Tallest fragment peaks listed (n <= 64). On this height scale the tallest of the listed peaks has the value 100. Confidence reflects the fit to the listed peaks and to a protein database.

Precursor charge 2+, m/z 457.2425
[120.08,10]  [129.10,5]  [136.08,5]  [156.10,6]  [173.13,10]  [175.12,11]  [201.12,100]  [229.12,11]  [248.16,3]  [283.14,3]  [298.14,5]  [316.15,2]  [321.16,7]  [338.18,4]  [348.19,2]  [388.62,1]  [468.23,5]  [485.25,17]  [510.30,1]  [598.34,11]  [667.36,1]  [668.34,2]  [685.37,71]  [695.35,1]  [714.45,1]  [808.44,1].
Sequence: DISLFYR (0.99)
Elemental formula: C43H64N10O12
Calculated monoisotopic mass: 912.4705 Da
Error: -0.1 ppm
Matched intensity: 89%
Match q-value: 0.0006
Organism: Homo sapiens
Measured neutral mass: 912.470 Da
Termini: one end was not made by the enzyme
Order taken from the database: D1-I2
Fragment matches:
m/z 201.12: a2+
m/z 685.37: y5+
m/z 485.25: y3+
m/z 175.12: y1+
m/z 229.12: b2+
m/z 598.34: y4+
m/z 120.08: F immonium
m/z 321.16: y2-NH3+
m/z 468.23: y3-NH3+
m/z 136.08: Y immonium
m/z 298.14: b3-H2O+
m/z 338.18: y2+
m/z 348.19: int. SLF
m/z 316.15: b3+
m/z 668.34: y5-NH3+
m/z 667.36: y5-H2O+

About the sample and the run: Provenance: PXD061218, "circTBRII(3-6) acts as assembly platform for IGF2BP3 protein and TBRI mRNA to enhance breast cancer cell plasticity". Sampled organism(s): Homo sapiens. The peptides come from proteins digested with trypsin. Acquisition details: instrument Orbitrap Exploris 480, fragmentation HCD.